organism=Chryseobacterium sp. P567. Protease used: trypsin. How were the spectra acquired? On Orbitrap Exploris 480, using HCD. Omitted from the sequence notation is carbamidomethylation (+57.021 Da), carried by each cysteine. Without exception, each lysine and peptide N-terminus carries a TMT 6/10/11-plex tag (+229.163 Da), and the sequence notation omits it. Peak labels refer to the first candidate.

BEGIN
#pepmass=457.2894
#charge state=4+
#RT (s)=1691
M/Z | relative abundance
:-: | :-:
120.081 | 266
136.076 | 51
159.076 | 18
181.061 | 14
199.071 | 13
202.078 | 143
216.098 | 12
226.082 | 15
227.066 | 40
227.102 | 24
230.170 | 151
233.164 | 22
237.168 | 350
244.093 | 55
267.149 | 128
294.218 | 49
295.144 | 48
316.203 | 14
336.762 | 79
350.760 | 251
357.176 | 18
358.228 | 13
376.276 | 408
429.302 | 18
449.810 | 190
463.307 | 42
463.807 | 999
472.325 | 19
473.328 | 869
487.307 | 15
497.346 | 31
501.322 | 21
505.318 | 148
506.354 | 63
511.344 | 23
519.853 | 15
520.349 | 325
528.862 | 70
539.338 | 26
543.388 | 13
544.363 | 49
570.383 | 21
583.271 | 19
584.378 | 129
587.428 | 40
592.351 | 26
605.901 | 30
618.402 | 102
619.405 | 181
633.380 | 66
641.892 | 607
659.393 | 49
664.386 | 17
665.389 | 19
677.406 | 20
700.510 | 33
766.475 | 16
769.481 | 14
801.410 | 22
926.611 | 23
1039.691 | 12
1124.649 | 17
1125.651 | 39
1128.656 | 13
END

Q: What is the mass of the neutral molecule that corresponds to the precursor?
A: M = (m/z − 1.00728) × 4 = 1825.128 Da.

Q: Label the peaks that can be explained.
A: [(216.10, "int(QD-CO)"), (227.10, "int(PE)"), (230.17, "tag ion"), (237.17, "y2 2+"), (244.09, "int(QD)"), (294.22, "b1 2+"), (350.76, "b2 2+"), (357.18, "int(IQD)"), (376.28, "y1"), (463.81, "b4 2+"), (473.33, "y2"), (511.34, "b5-H2O 2+"), (520.35, "b5 2+"), (544.36, "y3"), (583.27, "int(PEIQD)"), (584.38, "b6 2+"), (587.43, "b1"), (633.38, "b7-NH3 2+"), (641.89, "b7 2+"), (659.39, "y4"), (677.41, "b8 2+"), (700.51, "b2"), (926.61, "b4"), (1039.69, "b5")]

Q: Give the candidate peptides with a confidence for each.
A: KIPEIQDAPK
Probability: 99%